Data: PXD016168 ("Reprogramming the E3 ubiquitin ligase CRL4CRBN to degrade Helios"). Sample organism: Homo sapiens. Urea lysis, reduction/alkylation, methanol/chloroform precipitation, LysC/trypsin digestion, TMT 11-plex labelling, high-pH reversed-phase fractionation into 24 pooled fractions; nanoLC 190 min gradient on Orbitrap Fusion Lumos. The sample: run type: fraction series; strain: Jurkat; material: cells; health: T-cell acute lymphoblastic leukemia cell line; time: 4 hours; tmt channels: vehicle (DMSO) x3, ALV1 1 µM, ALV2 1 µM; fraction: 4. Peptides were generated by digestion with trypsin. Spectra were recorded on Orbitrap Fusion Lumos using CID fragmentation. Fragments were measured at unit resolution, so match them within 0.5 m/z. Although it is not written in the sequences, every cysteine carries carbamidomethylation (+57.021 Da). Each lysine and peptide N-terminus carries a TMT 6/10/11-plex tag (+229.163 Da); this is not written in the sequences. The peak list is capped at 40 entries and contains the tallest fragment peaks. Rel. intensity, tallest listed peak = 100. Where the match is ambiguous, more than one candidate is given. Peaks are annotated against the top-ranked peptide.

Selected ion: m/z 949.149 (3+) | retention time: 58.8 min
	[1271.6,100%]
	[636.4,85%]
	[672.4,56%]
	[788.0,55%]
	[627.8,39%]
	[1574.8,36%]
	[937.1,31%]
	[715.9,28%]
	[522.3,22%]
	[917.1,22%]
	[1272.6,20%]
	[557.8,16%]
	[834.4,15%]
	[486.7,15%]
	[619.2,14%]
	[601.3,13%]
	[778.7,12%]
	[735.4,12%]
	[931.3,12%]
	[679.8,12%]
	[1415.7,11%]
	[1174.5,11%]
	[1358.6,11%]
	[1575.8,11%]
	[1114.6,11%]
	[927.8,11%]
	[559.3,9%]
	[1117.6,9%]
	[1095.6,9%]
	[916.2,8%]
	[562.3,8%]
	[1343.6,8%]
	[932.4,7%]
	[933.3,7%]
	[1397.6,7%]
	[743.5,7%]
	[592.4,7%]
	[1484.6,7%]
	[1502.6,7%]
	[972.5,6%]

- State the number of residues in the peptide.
  Residue count: 30.

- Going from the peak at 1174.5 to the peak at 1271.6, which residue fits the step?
  The separation is 97.1, consistent with proline (P) at residue mass 97.1.

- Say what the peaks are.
  486.7 [b(10)^2+], 522.3 [b(11)^2+], 557.8 [b(12)^2+], 559.3 [y(10)^2+], 562.3 [y(3)], 601.3 [b(5)], 619.2 [y(4)], 636.4 [y(12)^2+], 672.4 [b(15)^2+ or b(6)], 679.8 [y(13)^2+], 715.9 [b(16)^2+], 735.4 [b(17)-H2O^2+], 743.5 [b(7)], 788.0 [b(18)^2+], 834.4 [y(7)], 937.1 [y(20)^2+], 972.5 [b(10)], 1114.6 [b(12)], 1117.6 [y(10)], 1174.5 [y(11)], 1271.6 [y(12)], 1343.6 [b(15)], 1358.6 [y(13)], 1397.6 [y(14)-H2O], 1415.7 [y(14)], 1484.6 [y(15)-H2O], 1502.6 [y(15)], 1574.8 [b(18)], 1575.8 [b(18) isotope]

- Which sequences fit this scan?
  * AASAAAASAAAASAASGSPGPGEGSAGGEK (99%)

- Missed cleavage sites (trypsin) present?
  No missed sites.

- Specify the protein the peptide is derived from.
  Transcription intermediary factor 1-beta (TRIM28, Q13263), residues 2 to 31.